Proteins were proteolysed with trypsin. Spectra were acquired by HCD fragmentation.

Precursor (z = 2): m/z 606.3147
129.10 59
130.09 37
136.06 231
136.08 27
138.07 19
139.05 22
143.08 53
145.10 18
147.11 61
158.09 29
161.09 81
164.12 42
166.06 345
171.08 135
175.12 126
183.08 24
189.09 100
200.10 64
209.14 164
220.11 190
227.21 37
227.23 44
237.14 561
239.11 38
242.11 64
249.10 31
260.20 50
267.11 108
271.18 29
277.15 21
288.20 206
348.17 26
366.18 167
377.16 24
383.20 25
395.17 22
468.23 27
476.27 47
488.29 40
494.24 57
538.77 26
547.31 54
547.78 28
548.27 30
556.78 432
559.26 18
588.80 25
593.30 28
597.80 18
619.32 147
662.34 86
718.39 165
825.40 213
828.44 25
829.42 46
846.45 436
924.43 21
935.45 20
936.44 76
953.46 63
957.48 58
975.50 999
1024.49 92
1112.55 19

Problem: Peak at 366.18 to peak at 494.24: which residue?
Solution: Measured gap 128.06 versus residue mass 128.06: a match to glutamine (Q).

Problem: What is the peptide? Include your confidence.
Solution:
1) VHEQVMAEIR - 0.99

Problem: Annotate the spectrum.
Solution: {"158.09": "y1-NH3", "175.12": "y1", "209.14": "a2", "237.14": "b2", "239.11": "internal-HE-CO", "249.10": "internal-HE-H2O", "267.11": "internal-HE", "271.18": "y2-NH3", "288.20": "y2", "348.17": "b3-H2O", "366.18": "b3", "377.16": "internal-HEQ-H2O", "395.17": "internal-HEQ", "488.29": "y4", "494.24": "b4", "547.78": "y9-H2O++", "548.27": "y9-NH3++", "556.78": "y9++", "593.30": "b5", "619.32": "y5", "718.39": "y6", "828.44": "y7-H2O", "829.42": "y7-NH3", "846.45": "y7", "924.43": "b8", "957.48": "y8-H2O", "975.50": "y8", "1112.55": "y9"}
Probably co-isolated: STAQYDASEIK (2+, m/z 606.79): y1 147.11, b2 189.09, y2 260.20, y4 476.27, y5 547.31, y6 662.34, y7 825.40, y8 953.46, y9 1024.49